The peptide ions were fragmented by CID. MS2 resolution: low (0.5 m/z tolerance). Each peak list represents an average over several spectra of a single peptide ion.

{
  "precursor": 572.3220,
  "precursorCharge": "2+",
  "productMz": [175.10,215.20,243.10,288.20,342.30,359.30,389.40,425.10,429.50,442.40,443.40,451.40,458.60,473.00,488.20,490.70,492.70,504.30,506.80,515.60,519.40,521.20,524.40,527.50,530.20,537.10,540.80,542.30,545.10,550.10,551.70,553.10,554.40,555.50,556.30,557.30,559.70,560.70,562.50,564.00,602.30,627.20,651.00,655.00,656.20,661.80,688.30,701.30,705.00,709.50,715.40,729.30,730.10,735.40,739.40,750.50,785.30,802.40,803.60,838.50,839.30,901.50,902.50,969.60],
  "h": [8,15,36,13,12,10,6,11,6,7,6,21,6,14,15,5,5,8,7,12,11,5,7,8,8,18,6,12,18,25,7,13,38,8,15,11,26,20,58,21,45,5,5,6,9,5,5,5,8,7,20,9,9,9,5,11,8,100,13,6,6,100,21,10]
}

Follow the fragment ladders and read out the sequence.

The precursor appears at m/z 572.3220 with charge 2+; its neutral mass is 1142.629 Da.

The y-ion series, read from the C-terminus, with a start of 19.018 (water plus a proton):
y1 175.10: +156.08 = R
y2 288.20: +113.10 = L/I
y3 359.30: +71.10 = A
y4 488.20: +128.90 = E
y5 602.30: +114.10 = N
y6 715.40: +113.10 = L/I
y7 802.40: +87.00 = S
y8 901.50: +99.10 = V
Between the last y ion and the whole peptide (MH+): 242.14 = maybe E + L/I, or K/Q + N; order not shown

In the b series, reading runs from the N-terminus and begins at a proton (1.007):
b2 243.10: +242.09 = maybe E + L/I, or K/Q + N; order not shown
b3 342.30: +99.20 = V
b5 542.30: +200.00 = maybe A + E, or C + P, or L/I + S, or T + V; order not shown
b6 656.20: +113.90 = N
b7 785.30: +129.10 = E
b9 969.60: +184.30 = maybe A + L/I, or P + S; order not shown
Whole peptide (MH+, less water) minus the last b ion: 156.03 = R

Together the steps give [242.09]VSLNEALR, with each open stretch written as its mass. L stands for leucine or isoleucine, which have the same mass.

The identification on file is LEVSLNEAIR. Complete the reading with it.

- LE: calculated 242.127, observed 242.09
Its calculated mass is 1142.630 Da, and the precursor gives 1142.629.

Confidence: secure
Peak labels: 175.10 = y1; 215.20 = a2; 243.10 = b2; 288.20 = y2; 342.30 = b3; 359.30 = y3; 451.40 = y8++; 488.20 = y4; 506.80 = y9-H2O++; 524.40 = b5-H2O; 542.30 = b5; 602.30 = y5; 656.20 = b6; 715.40 = y6; 785.30 = b7; 802.40 = y7; 803.60 = y7 iso1; 838.50 = b8-H2O; 901.50 = y8; 902.50 = y8 iso1; 969.60 = b9